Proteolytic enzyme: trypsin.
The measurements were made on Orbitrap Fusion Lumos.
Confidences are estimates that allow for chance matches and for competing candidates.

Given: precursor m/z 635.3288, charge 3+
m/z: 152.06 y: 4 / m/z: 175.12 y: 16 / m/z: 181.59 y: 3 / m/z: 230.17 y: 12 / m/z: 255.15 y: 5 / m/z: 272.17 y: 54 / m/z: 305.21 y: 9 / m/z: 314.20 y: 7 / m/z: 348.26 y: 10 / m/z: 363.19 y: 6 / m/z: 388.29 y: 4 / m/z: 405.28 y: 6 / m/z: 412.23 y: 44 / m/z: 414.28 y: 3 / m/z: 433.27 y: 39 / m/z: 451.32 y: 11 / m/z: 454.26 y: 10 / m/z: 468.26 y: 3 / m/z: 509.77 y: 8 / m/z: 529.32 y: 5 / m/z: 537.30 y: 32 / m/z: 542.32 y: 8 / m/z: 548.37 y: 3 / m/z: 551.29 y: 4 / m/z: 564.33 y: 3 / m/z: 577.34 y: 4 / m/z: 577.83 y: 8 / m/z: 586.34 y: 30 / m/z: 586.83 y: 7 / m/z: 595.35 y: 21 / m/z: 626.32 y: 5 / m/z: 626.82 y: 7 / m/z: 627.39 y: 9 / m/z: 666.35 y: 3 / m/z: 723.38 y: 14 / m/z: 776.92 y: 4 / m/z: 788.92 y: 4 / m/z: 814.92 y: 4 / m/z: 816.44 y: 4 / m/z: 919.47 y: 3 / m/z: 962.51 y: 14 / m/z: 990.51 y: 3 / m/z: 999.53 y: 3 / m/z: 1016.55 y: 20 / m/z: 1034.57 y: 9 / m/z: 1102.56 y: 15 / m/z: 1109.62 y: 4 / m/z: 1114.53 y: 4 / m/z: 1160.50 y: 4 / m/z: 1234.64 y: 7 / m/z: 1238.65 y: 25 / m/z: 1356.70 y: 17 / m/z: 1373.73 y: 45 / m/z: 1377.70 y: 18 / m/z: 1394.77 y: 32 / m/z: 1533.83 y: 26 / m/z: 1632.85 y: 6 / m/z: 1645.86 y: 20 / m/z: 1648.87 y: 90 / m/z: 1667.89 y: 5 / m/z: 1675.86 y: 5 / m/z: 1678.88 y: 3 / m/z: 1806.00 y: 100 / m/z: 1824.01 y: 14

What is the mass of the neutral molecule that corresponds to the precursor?
1902.965 Da, from (m/z − 1.00728) × 3.

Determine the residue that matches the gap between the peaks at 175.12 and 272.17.
Gap of 97.05 observed, consistent with residue mass 97.05 for proline (P).

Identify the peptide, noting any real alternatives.
[TMTpro]-QPPTAAGRPVDAS[Phospho]PR - very high

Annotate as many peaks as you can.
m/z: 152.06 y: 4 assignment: ? / m/z: 175.12 y: 16 assignment: y1 / m/z: 181.59 y: 3 assignment: ? / m/z: 230.17 y: 12 assignment: ? / m/z: 255.15 y: 5 assignment: y2-NH3 / m/z: 272.17 y: 54 assignment: y2 / m/z: 305.21 y: 9 assignment: tag ion / m/z: 314.20 y: 7 assignment: ? / m/z: 348.26 y: 10 assignment: ? / m/z: 363.19 y: 6 assignment: ? / m/z: 388.29 y: 4 assignment: ? / m/z: 405.28 y: 6 assignment: a1 / m/z: 412.23 y: 44 assignment: y4-H3PO4 / m/z: 414.28 y: 3 assignment: ? / m/z: 433.27 y: 39 assignment: b1 / m/z: 451.32 y: 11 assignment: ? / m/z: 454.26 y: 10 assignment: ? / m/z: 468.26 y: 3 assignment: internal RPVD / m/z: 509.77 y: 8 assignment: ? / m/z: 529.32 y: 5 assignment: ? / m/z: 537.30 y: 32 assignment: ? / m/z: 542.32 y: 8 assignment: b8²⁺ / m/z: 548.37 y: 3 assignment: ? / m/z: 551.29 y: 4 assignment: ? / m/z: 564.33 y: 3 assignment: ? / m/z: 577.34 y: 4 assignment: ? / m/z: 577.83 y: 8 assignment: ? / m/z: 586.34 y: 30 assignment: ? / m/z: 586.83 y: 7 assignment: ? / m/z: 595.35 y: 21 assignment: ? / m/z: 626.32 y: 5 assignment: y6-H3PO4 / m/z: 626.82 y: 7 assignment: ? / m/z: 627.39 y: 9 assignment: ? / m/z: 666.35 y: 3 assignment: ? / m/z: 723.38 y: 14 assignment: y7-H3PO4 / m/z: 776.92 y: 4 assignment: ? / m/z: 788.92 y: 4 assignment: ? / m/z: 814.92 y: 4 assignment: ? / m/z: 816.44 y: 4 assignment: b14-H3PO4²⁺ / m/z: 919.47 y: 3 assignment: ? / m/z: 962.51 y: 14 assignment: ? / m/z: 990.51 y: 3 assignment: ? / m/z: 999.53 y: 3 assignment: ? / m/z: 1016.55 y: 20 assignment: ? / m/z: 1034.57 y: 9 assignment: ? / m/z: 1102.56 y: 15 assignment: ? / m/z: 1109.62 y: 4 assignment: ? / m/z: 1114.53 y: 4 assignment: ? / m/z: 1160.50 y: 4 assignment: ? / m/z: 1234.64 y: 7 assignment: ? / m/z: 1238.65 y: 25 assignment: ? / m/z: 1356.70 y: 17 assignment: ? / m/z: 1373.73 y: 45 assignment: y14-H3PO4 / m/z: 1377.70 y: 18 assignment: ? / m/z: 1394.77 y: 32 assignment: b11 / m/z: 1533.83 y: 26 assignment: ? / m/z: 1632.85 y: 6 assignment: ? / m/z: 1645.86 y: 20 assignment: ? / m/z: 1648.87 y: 90 assignment: ? / m/z: 1667.89 y: 5 assignment: ? / m/z: 1675.86 y: 5 assignment: ? / m/z: 1678.88 y: 3 assignment: ? / m/z: 1806.00 y: 100 assignment: ? / m/z: 1824.01 y: 14 assignment: ?

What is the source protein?
Cytoplasmic dynein 1 light intermediate chain 1 (Dync1li1, Q8R1Q8), residues 386 to 400.

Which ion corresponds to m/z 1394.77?
m/z 1394.77 is identified as b11, representing the first 11 residues (QPPTAAGRPVD), charge 1+.